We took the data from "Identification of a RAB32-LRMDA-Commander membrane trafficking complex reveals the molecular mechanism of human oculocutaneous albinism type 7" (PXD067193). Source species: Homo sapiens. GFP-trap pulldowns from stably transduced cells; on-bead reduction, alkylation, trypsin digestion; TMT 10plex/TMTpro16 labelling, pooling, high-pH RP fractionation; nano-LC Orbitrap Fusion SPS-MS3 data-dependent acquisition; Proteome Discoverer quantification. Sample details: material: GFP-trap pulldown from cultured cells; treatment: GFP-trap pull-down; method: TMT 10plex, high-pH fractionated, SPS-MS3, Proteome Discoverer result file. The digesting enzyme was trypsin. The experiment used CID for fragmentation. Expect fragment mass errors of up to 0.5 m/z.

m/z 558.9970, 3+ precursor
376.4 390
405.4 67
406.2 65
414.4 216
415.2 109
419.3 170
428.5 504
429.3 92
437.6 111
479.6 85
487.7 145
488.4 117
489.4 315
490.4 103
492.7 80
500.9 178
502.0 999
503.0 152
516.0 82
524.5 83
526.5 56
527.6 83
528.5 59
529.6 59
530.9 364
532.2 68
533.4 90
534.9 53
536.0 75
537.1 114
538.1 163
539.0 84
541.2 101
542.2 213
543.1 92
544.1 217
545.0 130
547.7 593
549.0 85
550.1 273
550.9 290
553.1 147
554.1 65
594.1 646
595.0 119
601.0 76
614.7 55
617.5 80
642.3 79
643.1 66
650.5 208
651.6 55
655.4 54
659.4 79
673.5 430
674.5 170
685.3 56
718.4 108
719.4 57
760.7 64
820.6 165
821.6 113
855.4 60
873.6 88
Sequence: (tmt)-QMQTHFLALK(tmt) [almost certain]
PTMs: a TMT 6/10/11-plex tag on the N-terminus and a TMT 6/10/11-plex tag on K10
Molecular formula: C71[13C]8H129N17[15N]2O18S
Monoisotopic mass: 1673.9693 Da
Precursor error: -0.1 ppm
Matched intensity: 44%
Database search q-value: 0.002
Protein: Uveal autoantigen with coiled-coil domains and ankyrin repeats (UACA, Q9BZF9)
Position in protein: 515-524
Species: Homo sapiens
Precursor neutral mass: 1673.969 Da
Residues the ladder does not order: M2-T4, L7-A8
Peak assignments:
m/z 376.4: y1
m/z 428.5: b5 2+
m/z 479.6: y6 2+
m/z 489.4: y2
m/z 490.4: y2 13C
m/z 502.0: b6 2+
m/z 553.1: p-H2O 3+
m/z 594.1: y8 2+ or b8 2+
m/z 650.5: b9 2+ or y9-H2O 2+
m/z 659.4: y9 2+
m/z 673.5: y4
m/z 674.5: y4 13C
m/z 718.4: b4
m/z 719.4: b4 13C
m/z 820.6: y5
m/z 821.6: y5 13C
m/z 855.4: b5